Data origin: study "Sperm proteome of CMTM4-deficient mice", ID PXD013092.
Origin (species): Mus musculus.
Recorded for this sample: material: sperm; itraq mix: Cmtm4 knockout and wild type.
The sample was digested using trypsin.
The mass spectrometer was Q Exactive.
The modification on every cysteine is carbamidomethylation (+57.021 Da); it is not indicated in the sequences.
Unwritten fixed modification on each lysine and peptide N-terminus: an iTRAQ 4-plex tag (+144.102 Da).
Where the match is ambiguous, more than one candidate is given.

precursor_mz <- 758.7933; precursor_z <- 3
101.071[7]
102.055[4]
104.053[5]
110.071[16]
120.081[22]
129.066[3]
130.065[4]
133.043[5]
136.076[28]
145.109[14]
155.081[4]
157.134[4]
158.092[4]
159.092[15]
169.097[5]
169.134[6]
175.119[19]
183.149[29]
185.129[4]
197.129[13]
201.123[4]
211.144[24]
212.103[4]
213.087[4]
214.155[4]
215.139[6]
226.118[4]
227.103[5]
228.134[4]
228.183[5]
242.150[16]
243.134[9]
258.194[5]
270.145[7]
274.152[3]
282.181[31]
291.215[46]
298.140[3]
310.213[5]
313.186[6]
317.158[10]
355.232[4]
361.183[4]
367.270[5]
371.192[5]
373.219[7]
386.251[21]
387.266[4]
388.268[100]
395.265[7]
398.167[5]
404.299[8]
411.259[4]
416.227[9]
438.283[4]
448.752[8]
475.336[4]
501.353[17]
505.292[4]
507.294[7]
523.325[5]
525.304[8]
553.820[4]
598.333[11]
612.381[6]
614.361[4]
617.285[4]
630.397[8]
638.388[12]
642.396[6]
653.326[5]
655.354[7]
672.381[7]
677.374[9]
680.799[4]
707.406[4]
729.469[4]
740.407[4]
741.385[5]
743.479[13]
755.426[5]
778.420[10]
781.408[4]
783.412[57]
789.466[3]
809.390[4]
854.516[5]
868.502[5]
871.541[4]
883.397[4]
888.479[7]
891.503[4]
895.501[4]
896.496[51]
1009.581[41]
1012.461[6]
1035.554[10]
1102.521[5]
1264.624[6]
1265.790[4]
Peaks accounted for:
| m/z | ion |
|---|---|
| 291.215 | y1 |
| 388.268 | y2 |
| 501.353 | y3 |
| 630.397 | y4 |
| 743.479 | y5 |
| 871.541 | y6 |
| 1265.790 | y10 |
| 258.194 | b1 |
| 386.251 | b2 |
| 598.333 | b4 |
| 655.354 | b5 |
| 783.412 | b6 |
| 896.496 | b7 |
| 1009.581 | b8 |
| 612.381 | y4-H2O |
| 854.516 | y6-NH3 |
| 868.502 | a7 |
| 282.181 | internal-PIA |
| 313.186 | internal-AIQ |
| 355.232 | internal-QLL |
| 371.192 | internal-QLE |
| 395.265 | internal-LPIA |
| 398.167 | internal-QPDG |
| 523.325 | internal-PIAIQ |
| 101.071 | immonium Q |
| 102.055 | immonium E |
| 145.109 | tag ion |
Call: LQPDGQLLPIAIQLELPK
ID confidence: 99%
Modifications: only the fixed ones; Error: -1.0 ppm; Explained intensity: 48%; Bonds covered: 13 of 17